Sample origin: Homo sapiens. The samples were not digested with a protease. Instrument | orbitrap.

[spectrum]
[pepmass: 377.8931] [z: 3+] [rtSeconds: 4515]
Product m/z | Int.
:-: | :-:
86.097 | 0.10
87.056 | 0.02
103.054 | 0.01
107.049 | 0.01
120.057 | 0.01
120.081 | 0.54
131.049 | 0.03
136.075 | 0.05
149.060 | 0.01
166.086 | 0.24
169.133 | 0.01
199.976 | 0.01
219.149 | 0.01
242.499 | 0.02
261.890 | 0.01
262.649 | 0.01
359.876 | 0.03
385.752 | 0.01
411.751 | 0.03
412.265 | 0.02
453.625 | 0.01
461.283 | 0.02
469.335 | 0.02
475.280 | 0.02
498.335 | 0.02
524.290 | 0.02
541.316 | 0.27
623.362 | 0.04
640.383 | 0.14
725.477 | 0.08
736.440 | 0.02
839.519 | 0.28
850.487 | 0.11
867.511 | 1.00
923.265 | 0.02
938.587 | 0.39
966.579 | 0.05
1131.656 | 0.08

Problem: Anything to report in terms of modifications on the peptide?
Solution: No.

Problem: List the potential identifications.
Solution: RIRDVINVF
Certainty: 99%

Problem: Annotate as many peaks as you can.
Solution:
  86.097 imm(L/I)
  87.056 imm(N)
  120.081 imm(F)
  166.086 y1
  262.649 b4-NH3^2+
  475.280 b8-NH3^2+
  524.290 b4-NH3
  541.316 b4
  623.362 b5-NH3
  640.383 b5
  736.440 b6-NH3
  839.519 a7
  850.487 b7-NH3
  867.511 b7
  938.587 a8
  966.579 b8
  1131.656 precursor

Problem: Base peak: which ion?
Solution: The peak at m/z 867.511 is the ion b7, which here means the first 7 residues (RIRDVIN), charge 1+.

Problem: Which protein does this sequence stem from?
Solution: Cyclin-L1 (CCNL1, Q9UK58), residues 145 to 153; number of other genes with the same peptide: 1.

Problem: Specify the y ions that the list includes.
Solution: y1.

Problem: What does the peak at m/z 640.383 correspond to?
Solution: The ion b5 gives the peak at m/z 640.383; it corresponds to the first 5 residues (RIRDV), charge 1+.